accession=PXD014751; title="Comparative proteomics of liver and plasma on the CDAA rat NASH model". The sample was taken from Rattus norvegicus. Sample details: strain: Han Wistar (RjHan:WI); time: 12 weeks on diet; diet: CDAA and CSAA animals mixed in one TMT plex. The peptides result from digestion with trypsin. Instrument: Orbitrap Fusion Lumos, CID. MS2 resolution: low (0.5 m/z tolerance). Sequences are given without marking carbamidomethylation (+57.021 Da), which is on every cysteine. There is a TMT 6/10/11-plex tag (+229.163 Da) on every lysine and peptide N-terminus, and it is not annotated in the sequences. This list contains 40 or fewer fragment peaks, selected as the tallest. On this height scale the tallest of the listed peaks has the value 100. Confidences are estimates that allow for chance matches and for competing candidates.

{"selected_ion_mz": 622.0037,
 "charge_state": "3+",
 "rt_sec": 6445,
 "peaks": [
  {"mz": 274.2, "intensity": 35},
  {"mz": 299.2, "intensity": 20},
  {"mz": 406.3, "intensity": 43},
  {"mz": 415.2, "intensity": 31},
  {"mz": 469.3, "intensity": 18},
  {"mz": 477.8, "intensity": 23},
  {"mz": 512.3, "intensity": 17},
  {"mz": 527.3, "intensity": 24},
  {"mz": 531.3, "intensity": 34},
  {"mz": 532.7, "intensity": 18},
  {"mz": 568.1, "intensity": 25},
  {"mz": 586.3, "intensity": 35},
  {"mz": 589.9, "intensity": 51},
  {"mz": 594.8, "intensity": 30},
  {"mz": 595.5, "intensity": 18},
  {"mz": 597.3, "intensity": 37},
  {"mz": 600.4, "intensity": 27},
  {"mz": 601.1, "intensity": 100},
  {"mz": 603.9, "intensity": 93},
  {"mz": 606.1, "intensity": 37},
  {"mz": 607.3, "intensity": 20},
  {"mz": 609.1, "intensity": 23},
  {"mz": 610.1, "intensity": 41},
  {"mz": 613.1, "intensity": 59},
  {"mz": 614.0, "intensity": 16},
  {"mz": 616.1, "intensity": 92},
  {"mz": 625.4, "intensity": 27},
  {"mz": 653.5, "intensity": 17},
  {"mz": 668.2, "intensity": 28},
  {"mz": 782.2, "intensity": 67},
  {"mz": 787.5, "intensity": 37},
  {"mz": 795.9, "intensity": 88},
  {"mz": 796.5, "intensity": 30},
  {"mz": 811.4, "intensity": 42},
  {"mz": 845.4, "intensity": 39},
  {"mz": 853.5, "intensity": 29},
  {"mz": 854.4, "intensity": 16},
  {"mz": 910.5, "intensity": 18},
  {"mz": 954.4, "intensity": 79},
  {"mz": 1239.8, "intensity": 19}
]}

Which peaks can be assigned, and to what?
y2 = 274.2, y4 = 531.3, y6 = 782.2, y7 = 853.5, y8 = 954.4, y8²⁺ = 477.8, y9²⁺ = 527.3, b2 = 415.2, b3 = 512.3, b4 = 625.4, b5 = 811.4, b6 = 910.5, b12²⁺ = 795.9, b13²⁺ = 845.4, b8-H2O²⁺ = 532.7, b9-H2O²⁺ = 589.9, y5 or y11-H2O²⁺ = 668.2, prec-H2O³⁺ = 616.1, y7 iso1 = 854.4

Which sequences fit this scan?
- GQPIWVTANHQEVR	high, 99%